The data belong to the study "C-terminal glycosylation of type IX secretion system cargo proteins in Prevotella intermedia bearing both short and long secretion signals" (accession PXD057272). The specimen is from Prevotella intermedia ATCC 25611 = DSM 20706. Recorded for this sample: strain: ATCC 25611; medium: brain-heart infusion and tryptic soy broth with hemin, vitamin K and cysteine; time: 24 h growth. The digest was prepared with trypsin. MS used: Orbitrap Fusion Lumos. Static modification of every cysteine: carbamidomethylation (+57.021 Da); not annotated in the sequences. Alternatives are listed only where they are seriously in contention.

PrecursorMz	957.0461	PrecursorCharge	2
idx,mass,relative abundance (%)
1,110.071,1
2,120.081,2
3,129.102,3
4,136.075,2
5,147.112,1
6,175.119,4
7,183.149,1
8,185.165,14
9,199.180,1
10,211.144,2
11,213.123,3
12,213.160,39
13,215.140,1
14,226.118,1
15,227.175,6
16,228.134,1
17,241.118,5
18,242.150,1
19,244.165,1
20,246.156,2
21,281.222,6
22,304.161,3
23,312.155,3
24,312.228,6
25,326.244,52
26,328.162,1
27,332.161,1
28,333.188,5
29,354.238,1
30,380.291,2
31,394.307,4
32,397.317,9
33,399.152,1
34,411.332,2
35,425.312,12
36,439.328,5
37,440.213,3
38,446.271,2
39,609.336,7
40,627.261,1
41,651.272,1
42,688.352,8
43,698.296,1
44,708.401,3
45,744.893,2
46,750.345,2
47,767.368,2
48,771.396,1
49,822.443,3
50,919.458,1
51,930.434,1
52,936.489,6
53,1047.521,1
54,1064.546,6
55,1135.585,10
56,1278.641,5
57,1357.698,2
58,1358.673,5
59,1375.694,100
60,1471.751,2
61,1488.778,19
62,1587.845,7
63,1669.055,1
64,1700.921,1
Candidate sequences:
- VLLILPEAQNNVYLSAR [99%]
Modifications: none
Molecular formula: C87H145N23O25
Monoisotopic mass: 1912.0782 Da
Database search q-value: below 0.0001
Organism: Prevotella intermedia
Neutral mass: 1912.078 Da
Residues whose order the peaks leave open: V1-L2, L5-E7
Fragment matches:
| m/z | ion |
|---|---|
| 136.075 | imm. Y |
| 175.119 | y1 |
| 183.149 | int LP-28 |
| 185.165 | a2 |
| 199.180 | int LL-28 |
| 211.144 | int LP |
| 213.160 | b2 |
| 227.175 | int LL |
| 246.156 | y2 |
| 326.244 | b3 |
| 328.162 | int NNV |
| 333.188 | y3 |
| 411.332 | a4 |
| 439.328 | b4 |
| 446.271 | y4 |
| 609.336 | y5 |
| 708.401 | y6 |
| 822.443 | y7 |
| 919.458 | y8-17 |
| 936.489 | y8 |
| 1047.521 | y9-17 |
| 1064.546 | y9 |
| 1135.585 | y10 |
| 1587.845 | y14 |
| 1700.921 | y15 |